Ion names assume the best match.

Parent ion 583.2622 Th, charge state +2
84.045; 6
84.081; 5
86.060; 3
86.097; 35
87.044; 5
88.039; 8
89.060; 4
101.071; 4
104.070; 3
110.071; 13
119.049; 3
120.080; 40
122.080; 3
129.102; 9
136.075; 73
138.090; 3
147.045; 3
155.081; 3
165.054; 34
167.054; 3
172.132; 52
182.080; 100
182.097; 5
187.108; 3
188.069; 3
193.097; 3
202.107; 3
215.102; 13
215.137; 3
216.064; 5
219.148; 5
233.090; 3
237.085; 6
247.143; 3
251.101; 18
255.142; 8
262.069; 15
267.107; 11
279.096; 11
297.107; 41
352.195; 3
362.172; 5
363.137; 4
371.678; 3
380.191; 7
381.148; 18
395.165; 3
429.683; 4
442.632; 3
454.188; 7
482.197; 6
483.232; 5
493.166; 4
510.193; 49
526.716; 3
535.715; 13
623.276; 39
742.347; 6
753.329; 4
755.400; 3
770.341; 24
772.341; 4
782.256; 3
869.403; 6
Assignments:
| m/z | ion |
|---|---|
| 182.080 | y1+ |
| 297.107 | y2+ |
| 381.148 | b3+ |
| 510.193 | b4+ |
| 623.276 | b5+ |
| 770.341 | b6+ |
| 869.403 | b7+ |
| 279.096 | y2-H2O+ |
| 363.137 | b3-H2O+ |
| 493.166 | b4-NH3+ |
| 88.039 | a1+ |
| 482.197 | a4+ |
| 742.347 | a6+ |
| 187.108 | internal VD-CO |
| 215.102 | internal VD |
| 219.148 | internal FV-CO |
| 247.143 | internal FV |
| 267.107 | internal HE |
| 362.172 | internal FVD |
| 380.191 | internal HEI |
| 395.165 | internal QHE |
| 84.045 | imm(E-H2O) |
| 86.097 | imm(L/I) |
| 101.071 | imm(Q) |
| 110.071 | imm(H) |
| 120.080 | imm(F) |
| 136.075 | imm(Y) |
Best candidate: DQHEIFVDY
P(correct): 99%
Lower-ranked matches: none
Elemental formula: C53H72N12O18 | Calculated monoisotopic mass: 1164.5088 Da | Mass error: +0.9 ppm | Explained intensity: 67% | Cleavages seen: 6 of 8 | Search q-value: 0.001

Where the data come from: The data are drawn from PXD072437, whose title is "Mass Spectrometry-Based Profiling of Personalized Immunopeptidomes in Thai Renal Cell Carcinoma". Species of origin: Homo sapiens. Experimental condition: material: kidney tumour tissue; clinical group: renal cell carcinoma; extract: HLA class I immunopeptides (W6/32 immunoprecipitation); fraction: 3. The peptides were measured without protease digestion. Measurements were performed with Q Exactive HF as the instrument.